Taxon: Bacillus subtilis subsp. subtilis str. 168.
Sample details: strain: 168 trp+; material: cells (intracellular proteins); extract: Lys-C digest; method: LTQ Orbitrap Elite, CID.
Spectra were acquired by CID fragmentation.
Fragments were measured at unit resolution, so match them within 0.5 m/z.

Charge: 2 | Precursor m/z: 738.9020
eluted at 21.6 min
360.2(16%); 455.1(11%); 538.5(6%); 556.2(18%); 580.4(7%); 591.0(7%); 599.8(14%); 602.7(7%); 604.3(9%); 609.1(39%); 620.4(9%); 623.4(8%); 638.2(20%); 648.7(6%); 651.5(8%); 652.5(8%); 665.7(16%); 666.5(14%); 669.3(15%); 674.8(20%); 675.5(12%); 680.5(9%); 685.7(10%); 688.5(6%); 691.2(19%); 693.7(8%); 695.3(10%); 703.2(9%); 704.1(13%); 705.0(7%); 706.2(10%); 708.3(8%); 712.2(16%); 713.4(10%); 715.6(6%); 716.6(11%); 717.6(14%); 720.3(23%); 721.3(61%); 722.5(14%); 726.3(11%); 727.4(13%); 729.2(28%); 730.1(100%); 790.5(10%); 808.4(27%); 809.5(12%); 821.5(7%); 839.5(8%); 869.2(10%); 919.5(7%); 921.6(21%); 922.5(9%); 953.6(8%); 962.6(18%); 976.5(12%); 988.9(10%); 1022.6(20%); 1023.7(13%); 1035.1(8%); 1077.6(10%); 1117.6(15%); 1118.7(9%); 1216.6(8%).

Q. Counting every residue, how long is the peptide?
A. 13 residues.

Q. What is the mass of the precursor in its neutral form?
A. Taking the proton mass 1.00728 off the m/z and then multiplying by 2 gives 1475.789 Da.

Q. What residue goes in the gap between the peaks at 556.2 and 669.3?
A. The difference is 113.1, which corresponds to leucine or isoleucine (L/I), residue mass 113.1.

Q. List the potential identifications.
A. FIGHTIAVYDGRK (99%)

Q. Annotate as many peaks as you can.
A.
- 360.2: y3
- 638.2: y5
- 808.4: y7
- 921.6: y8
- 1022.6: y9
- 580.4: y10++
- 1216.6: y11
- 609.1: y11++
- 455.1: b4
- 556.2: b5
- 669.3: b6
- 839.5: b8
- 1117.6: b10
- 620.4: y5-H2O
- 538.5: b5-H2O
- 651.5: b6-H2O
- 821.5: b8-H2O
- 730.1: parent-H2O++
- 809.5: y7 13C
- 922.5: y8 13C
- 1023.7: y9 13C
- 1118.7: b10 13C

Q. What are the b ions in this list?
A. b4, b5, b6, b8 and b10.

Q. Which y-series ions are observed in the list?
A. y3, y5, y7, y8, y9, y10 and y11.

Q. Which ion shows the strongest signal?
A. The peak at m/z 730.1 is assigned to parent-H2O++, which represents the whole peptide after loss of water.

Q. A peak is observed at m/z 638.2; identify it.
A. m/z: 638.2 | Ion: y5 | Description: the last 5 residues (YDGRK), charge 1+